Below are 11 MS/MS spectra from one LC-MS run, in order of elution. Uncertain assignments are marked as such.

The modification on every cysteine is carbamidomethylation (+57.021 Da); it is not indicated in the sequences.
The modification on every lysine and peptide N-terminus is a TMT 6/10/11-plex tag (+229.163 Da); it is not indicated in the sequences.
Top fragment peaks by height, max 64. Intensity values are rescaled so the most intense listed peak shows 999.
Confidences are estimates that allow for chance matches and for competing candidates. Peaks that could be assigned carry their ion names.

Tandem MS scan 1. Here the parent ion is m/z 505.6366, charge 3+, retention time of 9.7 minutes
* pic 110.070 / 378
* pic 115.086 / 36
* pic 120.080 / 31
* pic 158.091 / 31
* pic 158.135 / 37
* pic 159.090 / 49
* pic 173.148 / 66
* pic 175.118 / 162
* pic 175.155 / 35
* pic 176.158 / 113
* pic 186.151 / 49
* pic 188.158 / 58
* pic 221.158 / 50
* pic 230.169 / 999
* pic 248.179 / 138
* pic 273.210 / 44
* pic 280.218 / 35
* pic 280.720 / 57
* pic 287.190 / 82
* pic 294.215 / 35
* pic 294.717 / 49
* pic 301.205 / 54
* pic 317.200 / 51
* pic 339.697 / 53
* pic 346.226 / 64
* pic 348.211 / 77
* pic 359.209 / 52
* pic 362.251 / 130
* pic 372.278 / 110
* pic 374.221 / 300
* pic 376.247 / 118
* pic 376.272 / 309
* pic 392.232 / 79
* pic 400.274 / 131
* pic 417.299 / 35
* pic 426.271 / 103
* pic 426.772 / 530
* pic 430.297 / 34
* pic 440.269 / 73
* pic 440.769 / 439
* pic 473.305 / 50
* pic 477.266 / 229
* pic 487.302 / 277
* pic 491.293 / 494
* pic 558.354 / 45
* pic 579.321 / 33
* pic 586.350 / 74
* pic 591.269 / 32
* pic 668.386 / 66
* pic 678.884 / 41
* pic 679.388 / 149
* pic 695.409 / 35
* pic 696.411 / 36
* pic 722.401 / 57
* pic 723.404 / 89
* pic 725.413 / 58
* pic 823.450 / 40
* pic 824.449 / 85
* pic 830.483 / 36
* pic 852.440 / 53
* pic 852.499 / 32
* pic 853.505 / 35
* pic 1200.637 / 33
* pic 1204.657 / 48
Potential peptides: unassigned

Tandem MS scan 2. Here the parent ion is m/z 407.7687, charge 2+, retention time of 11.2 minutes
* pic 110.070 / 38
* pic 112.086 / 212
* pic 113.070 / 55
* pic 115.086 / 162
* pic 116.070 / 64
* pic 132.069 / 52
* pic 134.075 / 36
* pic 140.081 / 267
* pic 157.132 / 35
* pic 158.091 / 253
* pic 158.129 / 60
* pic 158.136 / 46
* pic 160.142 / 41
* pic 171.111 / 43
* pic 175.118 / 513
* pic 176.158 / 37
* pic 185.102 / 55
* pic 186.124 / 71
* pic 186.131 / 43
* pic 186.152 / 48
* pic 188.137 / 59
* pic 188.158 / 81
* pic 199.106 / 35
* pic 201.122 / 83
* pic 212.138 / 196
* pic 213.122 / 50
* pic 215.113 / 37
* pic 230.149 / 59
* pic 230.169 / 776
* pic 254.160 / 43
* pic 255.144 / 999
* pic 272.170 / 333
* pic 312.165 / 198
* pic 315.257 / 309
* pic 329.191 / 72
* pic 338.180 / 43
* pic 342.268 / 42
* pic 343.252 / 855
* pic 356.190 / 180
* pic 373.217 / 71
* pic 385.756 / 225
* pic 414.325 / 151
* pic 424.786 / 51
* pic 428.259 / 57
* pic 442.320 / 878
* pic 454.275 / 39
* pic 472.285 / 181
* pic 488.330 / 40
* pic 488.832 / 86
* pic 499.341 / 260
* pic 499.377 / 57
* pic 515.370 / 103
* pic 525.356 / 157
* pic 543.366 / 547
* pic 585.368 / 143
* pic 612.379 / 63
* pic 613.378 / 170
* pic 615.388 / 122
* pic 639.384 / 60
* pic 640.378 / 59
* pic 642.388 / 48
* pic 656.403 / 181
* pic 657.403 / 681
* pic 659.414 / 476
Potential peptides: not identified

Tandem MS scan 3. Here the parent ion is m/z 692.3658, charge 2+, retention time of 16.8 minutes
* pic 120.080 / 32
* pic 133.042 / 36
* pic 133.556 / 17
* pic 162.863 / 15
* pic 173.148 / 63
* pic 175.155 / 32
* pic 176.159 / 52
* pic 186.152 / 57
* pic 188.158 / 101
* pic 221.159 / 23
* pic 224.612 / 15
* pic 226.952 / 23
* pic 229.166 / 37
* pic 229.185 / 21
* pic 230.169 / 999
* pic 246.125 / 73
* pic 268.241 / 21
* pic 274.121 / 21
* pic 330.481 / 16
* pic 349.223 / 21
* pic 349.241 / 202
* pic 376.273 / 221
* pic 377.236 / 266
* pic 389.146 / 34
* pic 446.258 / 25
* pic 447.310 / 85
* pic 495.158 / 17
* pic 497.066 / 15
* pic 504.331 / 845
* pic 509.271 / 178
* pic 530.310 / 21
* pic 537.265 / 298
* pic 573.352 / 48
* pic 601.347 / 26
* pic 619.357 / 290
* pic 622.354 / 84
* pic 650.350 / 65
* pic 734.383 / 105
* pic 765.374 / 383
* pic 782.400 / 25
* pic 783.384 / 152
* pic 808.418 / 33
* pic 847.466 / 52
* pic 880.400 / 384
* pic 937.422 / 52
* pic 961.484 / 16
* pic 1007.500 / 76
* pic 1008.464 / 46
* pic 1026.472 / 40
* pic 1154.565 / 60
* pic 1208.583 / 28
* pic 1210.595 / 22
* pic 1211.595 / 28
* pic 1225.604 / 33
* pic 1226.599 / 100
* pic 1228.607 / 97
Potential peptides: no peptide assigned

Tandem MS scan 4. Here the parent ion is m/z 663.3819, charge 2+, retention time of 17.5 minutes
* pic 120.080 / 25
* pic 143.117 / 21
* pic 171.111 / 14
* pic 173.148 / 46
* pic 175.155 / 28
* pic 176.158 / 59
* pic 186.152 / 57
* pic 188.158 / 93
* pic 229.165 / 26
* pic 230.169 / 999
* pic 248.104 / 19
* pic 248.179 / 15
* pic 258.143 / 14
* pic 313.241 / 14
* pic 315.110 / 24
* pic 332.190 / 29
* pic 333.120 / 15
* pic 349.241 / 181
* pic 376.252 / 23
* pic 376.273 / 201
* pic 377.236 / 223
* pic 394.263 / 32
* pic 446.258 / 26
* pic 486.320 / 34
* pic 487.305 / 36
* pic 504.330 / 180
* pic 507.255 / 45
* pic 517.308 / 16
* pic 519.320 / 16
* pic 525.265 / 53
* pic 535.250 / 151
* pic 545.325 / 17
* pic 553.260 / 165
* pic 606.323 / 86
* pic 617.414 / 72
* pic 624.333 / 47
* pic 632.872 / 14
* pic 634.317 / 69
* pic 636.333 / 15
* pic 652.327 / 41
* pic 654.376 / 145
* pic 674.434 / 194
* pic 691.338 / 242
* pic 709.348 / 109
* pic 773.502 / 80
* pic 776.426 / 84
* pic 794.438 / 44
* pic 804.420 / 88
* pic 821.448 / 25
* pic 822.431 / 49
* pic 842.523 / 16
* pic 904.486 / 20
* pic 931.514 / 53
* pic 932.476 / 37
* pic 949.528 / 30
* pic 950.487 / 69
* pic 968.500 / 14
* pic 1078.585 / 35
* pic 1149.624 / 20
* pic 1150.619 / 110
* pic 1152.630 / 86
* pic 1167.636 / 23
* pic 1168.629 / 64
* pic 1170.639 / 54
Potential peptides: none found

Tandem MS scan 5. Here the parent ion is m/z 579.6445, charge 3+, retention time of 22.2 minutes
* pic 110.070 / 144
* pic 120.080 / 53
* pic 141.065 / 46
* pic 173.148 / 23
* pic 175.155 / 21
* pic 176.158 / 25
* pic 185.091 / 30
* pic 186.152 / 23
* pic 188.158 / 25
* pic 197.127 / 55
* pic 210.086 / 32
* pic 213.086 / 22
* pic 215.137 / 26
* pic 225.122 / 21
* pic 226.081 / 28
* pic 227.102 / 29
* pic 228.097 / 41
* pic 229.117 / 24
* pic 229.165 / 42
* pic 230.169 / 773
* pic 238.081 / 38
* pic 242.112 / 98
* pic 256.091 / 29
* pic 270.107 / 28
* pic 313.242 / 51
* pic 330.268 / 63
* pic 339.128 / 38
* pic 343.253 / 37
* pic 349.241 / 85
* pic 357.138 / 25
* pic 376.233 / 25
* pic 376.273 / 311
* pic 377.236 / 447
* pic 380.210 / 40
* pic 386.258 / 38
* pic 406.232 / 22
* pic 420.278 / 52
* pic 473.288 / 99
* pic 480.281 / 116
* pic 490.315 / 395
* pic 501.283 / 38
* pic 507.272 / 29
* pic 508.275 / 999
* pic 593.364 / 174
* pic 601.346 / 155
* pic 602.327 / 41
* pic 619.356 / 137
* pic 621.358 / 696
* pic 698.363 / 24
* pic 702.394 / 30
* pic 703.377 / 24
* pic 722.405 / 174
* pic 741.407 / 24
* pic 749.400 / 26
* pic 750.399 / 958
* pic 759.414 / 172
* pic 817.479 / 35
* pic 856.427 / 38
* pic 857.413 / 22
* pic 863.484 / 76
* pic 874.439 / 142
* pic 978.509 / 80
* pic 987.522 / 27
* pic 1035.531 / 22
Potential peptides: no reliable match

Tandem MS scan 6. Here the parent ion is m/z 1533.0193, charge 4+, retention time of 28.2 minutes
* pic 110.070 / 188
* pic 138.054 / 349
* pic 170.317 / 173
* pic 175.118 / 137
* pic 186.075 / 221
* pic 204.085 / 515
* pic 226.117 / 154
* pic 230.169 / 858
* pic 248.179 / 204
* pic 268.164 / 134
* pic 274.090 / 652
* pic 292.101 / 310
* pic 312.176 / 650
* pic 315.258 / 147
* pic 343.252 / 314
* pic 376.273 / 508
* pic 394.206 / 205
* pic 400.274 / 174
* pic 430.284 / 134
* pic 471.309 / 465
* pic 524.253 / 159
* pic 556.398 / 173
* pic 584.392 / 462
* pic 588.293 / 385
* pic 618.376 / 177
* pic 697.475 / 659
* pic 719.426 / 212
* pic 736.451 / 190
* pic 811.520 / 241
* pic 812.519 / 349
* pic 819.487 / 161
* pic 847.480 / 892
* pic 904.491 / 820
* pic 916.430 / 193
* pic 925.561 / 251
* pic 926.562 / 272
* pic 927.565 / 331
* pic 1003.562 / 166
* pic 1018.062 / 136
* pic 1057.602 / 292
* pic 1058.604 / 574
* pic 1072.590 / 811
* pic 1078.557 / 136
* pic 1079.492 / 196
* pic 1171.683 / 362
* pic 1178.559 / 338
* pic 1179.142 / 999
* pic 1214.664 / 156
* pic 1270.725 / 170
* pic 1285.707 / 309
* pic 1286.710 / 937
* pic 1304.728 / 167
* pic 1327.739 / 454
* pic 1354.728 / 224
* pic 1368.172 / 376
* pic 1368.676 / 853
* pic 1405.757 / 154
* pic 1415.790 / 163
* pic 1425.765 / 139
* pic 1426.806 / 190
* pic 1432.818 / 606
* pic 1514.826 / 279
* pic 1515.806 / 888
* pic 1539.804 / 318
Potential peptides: no confident match

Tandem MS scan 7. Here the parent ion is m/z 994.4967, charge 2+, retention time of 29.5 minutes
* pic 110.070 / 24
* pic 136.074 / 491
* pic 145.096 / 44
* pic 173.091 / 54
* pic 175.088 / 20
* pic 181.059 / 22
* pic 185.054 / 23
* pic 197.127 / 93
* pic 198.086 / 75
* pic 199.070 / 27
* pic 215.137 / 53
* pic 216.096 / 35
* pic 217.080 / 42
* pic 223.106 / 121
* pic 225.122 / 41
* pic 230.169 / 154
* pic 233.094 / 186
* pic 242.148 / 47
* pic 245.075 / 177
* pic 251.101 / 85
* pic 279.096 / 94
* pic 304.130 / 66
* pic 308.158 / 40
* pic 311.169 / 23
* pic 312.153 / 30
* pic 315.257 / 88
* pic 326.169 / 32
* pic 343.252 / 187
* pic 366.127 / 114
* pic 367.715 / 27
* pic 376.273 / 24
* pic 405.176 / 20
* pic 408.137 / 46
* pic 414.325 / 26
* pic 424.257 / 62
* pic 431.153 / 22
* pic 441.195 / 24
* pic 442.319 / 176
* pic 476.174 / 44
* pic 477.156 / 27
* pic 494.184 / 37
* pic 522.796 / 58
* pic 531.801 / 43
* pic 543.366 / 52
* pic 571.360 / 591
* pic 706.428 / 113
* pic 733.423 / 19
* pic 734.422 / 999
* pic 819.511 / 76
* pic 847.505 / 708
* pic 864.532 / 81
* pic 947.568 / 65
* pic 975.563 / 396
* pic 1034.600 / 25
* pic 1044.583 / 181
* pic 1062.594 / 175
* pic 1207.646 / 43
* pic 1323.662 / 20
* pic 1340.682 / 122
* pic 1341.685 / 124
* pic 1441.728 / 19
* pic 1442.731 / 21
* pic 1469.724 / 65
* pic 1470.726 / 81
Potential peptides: no peptide assigned

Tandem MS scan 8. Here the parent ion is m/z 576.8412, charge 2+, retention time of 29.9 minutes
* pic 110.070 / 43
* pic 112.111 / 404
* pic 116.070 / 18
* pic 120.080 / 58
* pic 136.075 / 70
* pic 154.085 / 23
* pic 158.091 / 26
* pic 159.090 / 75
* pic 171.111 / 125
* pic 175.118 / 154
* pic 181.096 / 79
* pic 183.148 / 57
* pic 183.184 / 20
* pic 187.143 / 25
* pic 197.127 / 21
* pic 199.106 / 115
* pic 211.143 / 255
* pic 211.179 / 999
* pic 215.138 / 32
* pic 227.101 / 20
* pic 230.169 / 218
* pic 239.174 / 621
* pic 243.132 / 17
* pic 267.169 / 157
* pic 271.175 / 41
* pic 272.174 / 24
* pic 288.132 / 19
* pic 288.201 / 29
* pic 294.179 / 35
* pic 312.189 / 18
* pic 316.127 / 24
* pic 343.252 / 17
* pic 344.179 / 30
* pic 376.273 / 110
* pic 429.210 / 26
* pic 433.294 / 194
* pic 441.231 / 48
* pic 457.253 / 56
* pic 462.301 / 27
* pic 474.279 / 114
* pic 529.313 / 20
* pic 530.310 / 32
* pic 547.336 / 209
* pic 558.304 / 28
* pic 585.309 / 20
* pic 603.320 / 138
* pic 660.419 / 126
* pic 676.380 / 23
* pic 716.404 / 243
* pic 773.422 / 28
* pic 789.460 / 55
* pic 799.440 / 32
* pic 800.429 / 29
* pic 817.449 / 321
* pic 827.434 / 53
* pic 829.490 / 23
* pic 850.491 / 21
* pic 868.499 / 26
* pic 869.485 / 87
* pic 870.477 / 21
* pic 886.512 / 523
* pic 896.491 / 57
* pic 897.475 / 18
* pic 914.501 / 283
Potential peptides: unassigned

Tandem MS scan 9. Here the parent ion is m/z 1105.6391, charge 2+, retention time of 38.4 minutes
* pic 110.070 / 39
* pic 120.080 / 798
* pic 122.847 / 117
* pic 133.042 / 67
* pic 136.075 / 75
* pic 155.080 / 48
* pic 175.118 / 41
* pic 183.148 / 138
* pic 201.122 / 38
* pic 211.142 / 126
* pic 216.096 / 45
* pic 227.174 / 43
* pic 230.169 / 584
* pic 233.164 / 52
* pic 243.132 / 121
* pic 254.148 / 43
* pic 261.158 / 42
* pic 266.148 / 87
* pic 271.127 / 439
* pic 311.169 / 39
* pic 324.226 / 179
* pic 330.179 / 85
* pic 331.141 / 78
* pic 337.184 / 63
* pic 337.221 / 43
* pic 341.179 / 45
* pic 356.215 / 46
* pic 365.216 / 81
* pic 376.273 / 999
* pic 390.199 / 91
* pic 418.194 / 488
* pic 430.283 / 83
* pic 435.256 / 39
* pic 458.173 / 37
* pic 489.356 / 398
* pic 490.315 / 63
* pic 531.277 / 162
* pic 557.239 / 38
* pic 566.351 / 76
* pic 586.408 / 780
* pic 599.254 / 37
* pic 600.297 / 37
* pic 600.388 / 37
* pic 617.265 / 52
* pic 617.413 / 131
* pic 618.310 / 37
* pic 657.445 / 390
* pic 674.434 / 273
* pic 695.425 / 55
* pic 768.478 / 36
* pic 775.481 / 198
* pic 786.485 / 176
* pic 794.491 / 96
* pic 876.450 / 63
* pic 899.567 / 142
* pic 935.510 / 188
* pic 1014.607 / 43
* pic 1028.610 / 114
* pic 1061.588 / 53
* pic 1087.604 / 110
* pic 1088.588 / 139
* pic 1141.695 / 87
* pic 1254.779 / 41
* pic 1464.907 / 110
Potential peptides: no peptide assigned

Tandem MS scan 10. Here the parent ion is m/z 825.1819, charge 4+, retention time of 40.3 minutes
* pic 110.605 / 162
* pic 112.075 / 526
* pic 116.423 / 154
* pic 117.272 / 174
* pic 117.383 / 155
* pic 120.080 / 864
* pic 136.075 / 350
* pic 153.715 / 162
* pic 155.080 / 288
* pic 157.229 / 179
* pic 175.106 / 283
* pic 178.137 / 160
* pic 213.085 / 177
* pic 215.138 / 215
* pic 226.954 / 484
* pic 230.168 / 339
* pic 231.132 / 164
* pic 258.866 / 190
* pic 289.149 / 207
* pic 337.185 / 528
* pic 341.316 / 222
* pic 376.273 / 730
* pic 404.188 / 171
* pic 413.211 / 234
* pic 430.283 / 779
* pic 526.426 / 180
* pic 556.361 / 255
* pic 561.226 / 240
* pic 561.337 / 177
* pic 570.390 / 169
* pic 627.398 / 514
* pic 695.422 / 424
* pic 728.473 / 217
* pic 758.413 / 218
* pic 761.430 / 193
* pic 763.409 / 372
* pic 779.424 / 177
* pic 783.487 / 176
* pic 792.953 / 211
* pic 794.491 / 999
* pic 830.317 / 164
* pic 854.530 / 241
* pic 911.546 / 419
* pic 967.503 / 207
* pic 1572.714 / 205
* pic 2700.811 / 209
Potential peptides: unknown

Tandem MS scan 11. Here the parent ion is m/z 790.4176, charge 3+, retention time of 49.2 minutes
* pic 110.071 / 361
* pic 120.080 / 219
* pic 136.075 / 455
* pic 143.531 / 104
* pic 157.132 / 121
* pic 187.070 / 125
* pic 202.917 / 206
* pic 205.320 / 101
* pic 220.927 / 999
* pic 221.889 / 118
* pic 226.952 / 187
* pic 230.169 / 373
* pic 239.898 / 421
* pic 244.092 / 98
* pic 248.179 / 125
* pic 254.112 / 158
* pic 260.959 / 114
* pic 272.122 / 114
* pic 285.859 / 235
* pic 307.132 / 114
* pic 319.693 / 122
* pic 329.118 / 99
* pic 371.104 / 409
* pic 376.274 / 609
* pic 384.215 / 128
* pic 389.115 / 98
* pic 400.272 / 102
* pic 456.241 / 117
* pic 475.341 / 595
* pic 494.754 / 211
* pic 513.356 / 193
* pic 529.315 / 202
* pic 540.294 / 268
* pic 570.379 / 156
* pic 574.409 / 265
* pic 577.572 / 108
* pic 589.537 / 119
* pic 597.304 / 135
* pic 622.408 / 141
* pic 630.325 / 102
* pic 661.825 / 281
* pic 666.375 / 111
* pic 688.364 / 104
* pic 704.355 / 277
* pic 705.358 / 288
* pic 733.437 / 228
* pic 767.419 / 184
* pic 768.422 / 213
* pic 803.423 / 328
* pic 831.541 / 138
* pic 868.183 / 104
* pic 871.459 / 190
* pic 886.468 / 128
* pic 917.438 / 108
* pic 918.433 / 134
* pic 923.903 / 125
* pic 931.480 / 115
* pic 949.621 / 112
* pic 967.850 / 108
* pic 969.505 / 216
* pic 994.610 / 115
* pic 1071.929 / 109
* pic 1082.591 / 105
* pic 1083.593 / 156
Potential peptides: not identified

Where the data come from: They suggest casein labelled with tandem mass tags (TMT) and measured in four runs, possibly as a method or standard test. The sample was digested using trypsin. Fragmentation: HCD.